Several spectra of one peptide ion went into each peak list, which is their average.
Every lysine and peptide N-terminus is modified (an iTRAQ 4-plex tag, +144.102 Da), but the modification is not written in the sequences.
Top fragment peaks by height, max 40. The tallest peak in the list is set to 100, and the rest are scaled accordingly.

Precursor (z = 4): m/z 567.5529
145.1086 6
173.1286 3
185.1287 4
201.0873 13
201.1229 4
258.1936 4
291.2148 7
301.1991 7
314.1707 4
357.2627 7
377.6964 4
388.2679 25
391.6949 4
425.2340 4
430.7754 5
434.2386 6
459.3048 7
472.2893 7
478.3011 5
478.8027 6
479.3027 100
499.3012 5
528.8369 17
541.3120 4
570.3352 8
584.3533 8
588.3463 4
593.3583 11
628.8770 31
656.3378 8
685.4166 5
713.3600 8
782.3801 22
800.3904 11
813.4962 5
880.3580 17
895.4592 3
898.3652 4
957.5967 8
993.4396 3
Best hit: LVDS[+79.9663]DGSLAEVPKEAPK
Est. probability: 0.98
PTMs: phosphorylation on S4 | Formula: C88[13C]9H164N22[15N]3O34P | Share of listed intensity explained: 84% | Bonds covered: 13 of 16 | Organism: Mus musculus | Stretches of unproven order: S4-S7
Identified fragments:
291.2148	y1+ +K
388.2679	y2+ +P
459.3048	y3+ +A
588.3463	y4+ +E
430.7754	y5++ +K
957.5967	y6+ +P
479.3027	y6++
528.8369	y7++ +V
593.3583	y8++ +E
628.8770	y9++ +A
685.4166	y10++ +L
258.1936	b1+ +L
357.2627	b2+ +V
472.2893	b3+ +D
898.3652	b7+
570.3352	y4-H2O+
584.3533	y8-H2O++
541.3120	b4-H3PO4+
656.3378	b5-H3PO4+
713.3600	b6-H3PO4+
800.3904	b7-H3PO4+
880.3580	b7-H2O+
993.4396	b8-H2O+
173.1286	SL-CO internal
185.1287	LA internal
201.0873	AE internal
201.1229	SL internal
314.1707	LAE internal
499.3012	PKE internal
145.1086	cleaved tag

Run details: The sample analysed here came from Mus musculus. Fragmented using HCD.